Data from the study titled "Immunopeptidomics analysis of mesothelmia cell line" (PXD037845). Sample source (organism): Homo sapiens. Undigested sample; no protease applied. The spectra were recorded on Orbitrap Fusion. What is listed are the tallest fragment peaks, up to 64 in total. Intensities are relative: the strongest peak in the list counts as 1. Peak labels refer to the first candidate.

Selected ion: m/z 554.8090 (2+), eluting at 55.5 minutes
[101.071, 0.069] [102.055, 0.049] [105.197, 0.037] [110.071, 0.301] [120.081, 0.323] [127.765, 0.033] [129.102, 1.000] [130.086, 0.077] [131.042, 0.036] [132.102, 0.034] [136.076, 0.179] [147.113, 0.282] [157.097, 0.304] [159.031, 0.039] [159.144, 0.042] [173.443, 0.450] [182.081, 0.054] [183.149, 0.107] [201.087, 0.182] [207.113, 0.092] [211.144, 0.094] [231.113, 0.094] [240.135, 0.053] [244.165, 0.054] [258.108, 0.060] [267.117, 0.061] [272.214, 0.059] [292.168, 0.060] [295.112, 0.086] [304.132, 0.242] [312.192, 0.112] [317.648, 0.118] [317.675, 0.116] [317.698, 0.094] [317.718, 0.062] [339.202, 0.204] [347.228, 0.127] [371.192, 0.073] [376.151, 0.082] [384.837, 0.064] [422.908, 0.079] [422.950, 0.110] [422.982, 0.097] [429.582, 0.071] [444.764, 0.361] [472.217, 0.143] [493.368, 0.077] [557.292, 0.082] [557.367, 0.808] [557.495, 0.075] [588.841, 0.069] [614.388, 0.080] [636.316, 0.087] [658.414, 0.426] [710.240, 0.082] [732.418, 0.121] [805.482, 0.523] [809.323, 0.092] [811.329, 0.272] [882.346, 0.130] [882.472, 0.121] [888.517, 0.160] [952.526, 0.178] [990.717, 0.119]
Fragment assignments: 147.113 = y1, 347.228 = y3, 557.367 = y5, 658.414 = y6, 805.482 = y7, 952.526 = y8, 157.097 = b2, 304.132 = b3, 130.086 = y1-NH3, 888.517 = y8-CH4SO, 240.135 = b3-CH4SO, 129.102 = a2, 183.149 = int. PL-CO, 211.144 = int. PL, 267.117 = int. M(+15.99)F-CO, 295.112 = int. M(+15.99)F, 312.192 = int. TPL, 120.081 = immonium F
Candidates:
* GVM(+15.99)FTPLTVK: very high
PTMs: oxidation on M3
Molecular formula: C51H85N11O14S
Monoisotopic mass: 1107.5998 Da
Mass error: +3.3 ppm
Matched intensity: 50%
Precursor neutral mass: 1107.603 Da
Order taken from the database: G1-V2, P6-L7, T8-V9